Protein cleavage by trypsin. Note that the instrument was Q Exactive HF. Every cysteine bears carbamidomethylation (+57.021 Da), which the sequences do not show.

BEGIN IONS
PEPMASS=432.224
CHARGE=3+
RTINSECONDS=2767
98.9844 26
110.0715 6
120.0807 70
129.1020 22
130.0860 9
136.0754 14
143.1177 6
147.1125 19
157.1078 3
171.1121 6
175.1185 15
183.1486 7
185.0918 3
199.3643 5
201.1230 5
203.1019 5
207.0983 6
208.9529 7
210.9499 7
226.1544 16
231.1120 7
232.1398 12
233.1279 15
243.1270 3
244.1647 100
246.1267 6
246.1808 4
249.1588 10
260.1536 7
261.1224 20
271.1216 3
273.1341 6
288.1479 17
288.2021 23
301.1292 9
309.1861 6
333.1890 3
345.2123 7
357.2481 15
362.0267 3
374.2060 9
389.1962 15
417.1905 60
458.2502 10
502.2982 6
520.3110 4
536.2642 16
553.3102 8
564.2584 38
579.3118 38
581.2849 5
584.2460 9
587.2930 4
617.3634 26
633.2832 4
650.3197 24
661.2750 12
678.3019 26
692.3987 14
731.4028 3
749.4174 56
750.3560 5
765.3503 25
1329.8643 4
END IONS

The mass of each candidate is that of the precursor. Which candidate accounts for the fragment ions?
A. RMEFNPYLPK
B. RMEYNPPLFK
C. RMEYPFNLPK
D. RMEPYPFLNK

Answer: A (RMEFNPYLPK). For the b and y ions, the match counts are 11 for A, 3 for B, 5 for C and 3 for D.

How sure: 99%
Peak assignments: 147.1125: y1+; 244.1647: y2+; 357.2481: y3+; 520.3110: y4+; 617.3634: y5+; 309.1861: y5++; 731.4028: y6+; 288.1479: b2+; 417.1905: b3+; 564.2584: b4+; 678.3019: b5+; 129.1020: y1-H2O+; 130.0860: y1-NH3+; 226.1544: y2-H2O+; 502.2982: y4-H2O+; 271.1216: b2-NH3+; 661.2750: b5-NH3+; 260.1536: a2+; 389.1962: a3+; 536.2642: a4+; 233.1279: int(PY-CO); 261.1224: int(PY); 374.2060: int(PYL); 120.0807: imm. F; 136.0754: imm. Y
Probably mixed in: LGISFTPK [z=2] - 171.1121: b2+; 345.2123: y3+; 579.3118: y5+; 692.3987: y6+; 749.4174: y7+